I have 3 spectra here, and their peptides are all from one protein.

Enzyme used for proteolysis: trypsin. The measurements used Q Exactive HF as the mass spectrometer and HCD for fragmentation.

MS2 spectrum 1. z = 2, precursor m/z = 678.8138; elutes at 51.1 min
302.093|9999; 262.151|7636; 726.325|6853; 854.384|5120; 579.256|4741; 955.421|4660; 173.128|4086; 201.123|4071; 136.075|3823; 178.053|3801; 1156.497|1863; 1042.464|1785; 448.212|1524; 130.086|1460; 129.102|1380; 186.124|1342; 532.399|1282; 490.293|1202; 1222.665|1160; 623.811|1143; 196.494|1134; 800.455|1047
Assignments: 262.151: y2 | 448.212: y4 | 579.256: y5 | 726.325: y6 | 854.384: y7 | 1042.464: y9 | 1156.497: y10 | 201.123: b2 | 173.128: a2
Peptide call: LSNSTQFMADSR (prob. 0.99)

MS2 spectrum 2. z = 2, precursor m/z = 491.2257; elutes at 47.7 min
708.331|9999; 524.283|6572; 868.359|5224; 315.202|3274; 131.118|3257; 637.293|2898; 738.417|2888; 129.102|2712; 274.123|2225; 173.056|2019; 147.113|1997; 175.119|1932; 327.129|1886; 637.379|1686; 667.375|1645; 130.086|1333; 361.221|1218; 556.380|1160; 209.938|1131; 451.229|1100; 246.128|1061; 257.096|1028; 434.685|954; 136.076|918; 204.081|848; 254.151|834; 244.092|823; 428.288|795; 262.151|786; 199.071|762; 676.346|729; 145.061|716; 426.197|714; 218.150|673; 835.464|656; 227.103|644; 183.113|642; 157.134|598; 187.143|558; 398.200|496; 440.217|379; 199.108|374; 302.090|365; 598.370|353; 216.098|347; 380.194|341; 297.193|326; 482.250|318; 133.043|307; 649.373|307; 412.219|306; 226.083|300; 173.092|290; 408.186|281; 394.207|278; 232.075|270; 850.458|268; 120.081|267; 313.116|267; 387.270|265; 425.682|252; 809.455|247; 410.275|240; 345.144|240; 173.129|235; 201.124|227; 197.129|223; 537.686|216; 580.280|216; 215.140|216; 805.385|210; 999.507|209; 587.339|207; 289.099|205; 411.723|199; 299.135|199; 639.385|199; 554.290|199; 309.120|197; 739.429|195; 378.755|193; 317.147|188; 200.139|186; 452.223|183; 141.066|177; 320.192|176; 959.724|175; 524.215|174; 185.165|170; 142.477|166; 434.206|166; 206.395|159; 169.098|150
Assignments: 175.119: y1 | 451.229: y3 | 580.280: y4 | 637.293: y5 | 708.331: y6 | 868.359: y7 | 434.685: y7^2+ | 274.123: b2 | 434.206: y3-NH3 | 425.682: y7-H2O^2+ | 246.128: a2 | 289.099: int(C(cam)AG) | 120.081: immonium F | 133.043: immonium C(cam)
Peptide call: IC(cam)AGEFER (prob. 0.99)

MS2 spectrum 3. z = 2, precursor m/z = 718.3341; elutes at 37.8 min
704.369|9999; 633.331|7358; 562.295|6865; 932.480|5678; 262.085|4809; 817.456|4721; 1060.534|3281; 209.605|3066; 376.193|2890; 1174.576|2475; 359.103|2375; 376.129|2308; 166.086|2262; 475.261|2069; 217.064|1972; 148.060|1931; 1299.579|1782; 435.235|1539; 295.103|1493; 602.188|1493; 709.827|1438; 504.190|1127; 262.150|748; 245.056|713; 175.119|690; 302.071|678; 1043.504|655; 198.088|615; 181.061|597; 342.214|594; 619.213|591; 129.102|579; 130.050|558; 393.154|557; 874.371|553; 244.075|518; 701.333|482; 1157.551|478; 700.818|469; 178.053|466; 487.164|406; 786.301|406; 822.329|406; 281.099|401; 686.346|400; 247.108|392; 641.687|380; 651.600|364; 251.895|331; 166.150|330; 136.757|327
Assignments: 175.119: y1 | 262.150: y2 | 376.193: y3 | 475.261: y4 | 562.295: y5 | 633.331: y6 | 704.369: y7 | 817.456: y8 | 932.480: y9 | 1060.534: y10 | 1174.576: y11 | 262.085: b2 | 376.129: b3 | 504.190: b4 | 619.213: b5 | 874.371: b8 | 1043.504: y10-NH3 | 1157.551: y11-NH3 | 198.088: b2-CH4SO | 244.075: b2-H2O | 245.056: b2-NH3 | 359.103: b3-NH3 | 487.164: b4-NH3 | 602.188: b5-NH3 | 786.301: b7-NH3 | 709.827: precursor-NH3^2+
Peptide call: M(ox)NNQDLAASVNSR (prob. 0.99)

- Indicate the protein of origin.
  Peptide chain release factor 3 (prfC, A0A3S6QVM1, Liquorilactobacillus hordei).

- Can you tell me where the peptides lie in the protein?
  MNNQDLAASVNSR (1-13), ICAGEFER (320-327), LSNSTQFMADSR (342-353).

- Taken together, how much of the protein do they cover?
  Residues covered: 33; residues in the protein: 525; coverage: 6%.